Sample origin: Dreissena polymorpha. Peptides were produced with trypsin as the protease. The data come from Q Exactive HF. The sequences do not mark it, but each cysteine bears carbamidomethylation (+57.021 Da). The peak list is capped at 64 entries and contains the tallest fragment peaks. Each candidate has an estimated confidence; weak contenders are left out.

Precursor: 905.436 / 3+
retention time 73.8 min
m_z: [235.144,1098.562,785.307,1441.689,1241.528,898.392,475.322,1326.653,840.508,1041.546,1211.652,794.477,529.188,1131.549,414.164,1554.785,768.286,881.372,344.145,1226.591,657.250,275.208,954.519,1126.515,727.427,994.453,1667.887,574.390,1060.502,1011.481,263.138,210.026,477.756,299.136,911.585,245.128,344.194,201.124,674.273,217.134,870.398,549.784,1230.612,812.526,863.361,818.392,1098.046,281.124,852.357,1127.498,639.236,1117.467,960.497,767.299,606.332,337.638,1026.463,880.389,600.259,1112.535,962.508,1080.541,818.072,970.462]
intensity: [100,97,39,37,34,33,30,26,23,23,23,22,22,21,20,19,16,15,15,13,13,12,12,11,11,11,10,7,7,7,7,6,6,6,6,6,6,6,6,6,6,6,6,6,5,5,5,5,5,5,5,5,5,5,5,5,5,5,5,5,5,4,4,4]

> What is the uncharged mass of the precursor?
2713.286 Da, calculated as (m/z − 1.00728) × 3.

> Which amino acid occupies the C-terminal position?
K, that is, lysine.

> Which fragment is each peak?
y2 +KK 275.208
y4 +SL 475.322
y5 +V 574.390
y7 +GY 794.477
y8 +C 954.519
y8++ 477.756
y9 +S 1041.546
y10 +G 1098.562
y10++ 549.784
y11 +I 1211.652
y11++ 606.332
y12 +N[+0.9840] 1326.653
y13 +D 1441.689
y14 +L 1554.785
y15 +L 1667.887
y17++ +QQ 962.508
y22++ 1226.591
b2 +YV 263.138
y10-H2O 1080.541
y18-NH3++ 1011.481
b2-H2O 245.128
a2 235.144
internal-SL 201.124
internal-PSN-H2O 281.124
internal-PSN 299.136
internal-LDN[+0.9840] 344.145
internal-PSND 414.164
internal-PSNDD 529.188
internal-PSNDDQ 657.250

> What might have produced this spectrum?
YVPSNDDQQLLDN[+0.9840]IGSCGYVSLKK - 98%

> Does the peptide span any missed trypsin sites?
Missed sites: 1, after K23.

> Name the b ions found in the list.
b2.

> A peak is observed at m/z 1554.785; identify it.
The annotation at m/z 1554.785 is y14, which stands for the last 14 residues (LDNIGSCGYVSLKK), charge 1+.